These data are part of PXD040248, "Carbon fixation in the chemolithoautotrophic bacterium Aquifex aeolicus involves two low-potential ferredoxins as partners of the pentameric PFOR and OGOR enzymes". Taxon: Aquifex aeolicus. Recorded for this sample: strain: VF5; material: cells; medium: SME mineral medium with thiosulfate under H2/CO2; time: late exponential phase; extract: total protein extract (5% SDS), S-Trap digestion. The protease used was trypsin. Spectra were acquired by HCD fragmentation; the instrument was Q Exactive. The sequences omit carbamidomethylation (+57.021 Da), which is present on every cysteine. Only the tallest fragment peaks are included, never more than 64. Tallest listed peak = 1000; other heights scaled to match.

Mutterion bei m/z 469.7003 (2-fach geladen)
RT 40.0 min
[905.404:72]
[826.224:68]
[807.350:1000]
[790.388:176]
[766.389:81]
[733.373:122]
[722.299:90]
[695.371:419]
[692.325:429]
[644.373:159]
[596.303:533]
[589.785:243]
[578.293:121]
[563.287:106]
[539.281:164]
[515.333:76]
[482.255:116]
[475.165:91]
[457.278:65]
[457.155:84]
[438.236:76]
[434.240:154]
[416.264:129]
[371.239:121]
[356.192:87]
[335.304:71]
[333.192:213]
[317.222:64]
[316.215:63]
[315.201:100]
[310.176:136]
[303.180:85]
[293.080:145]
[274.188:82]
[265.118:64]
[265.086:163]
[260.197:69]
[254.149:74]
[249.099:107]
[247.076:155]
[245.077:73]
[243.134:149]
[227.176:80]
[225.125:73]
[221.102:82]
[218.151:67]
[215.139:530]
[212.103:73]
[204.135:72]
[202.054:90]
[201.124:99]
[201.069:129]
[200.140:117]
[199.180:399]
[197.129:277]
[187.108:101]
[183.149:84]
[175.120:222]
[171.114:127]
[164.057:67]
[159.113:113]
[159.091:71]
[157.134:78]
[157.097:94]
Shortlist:
1. MDEETWK	very high
Monoisotopic mass: 937.3851 Da
Error: +1.0 ppm
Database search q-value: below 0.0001
Protein match: Carboxyl-terminal protease (prc, O66985)
Location: 357-363
Species: Aquifex aeolicus
Residues the ladder does not order: W6-K7
Peak annotations: imm(W) (159.091); b2 (247.076); y2 (333.192); y3 (434.240); int. DEET (475.165); y4 (563.287); y5 (692.325); y6 (807.350)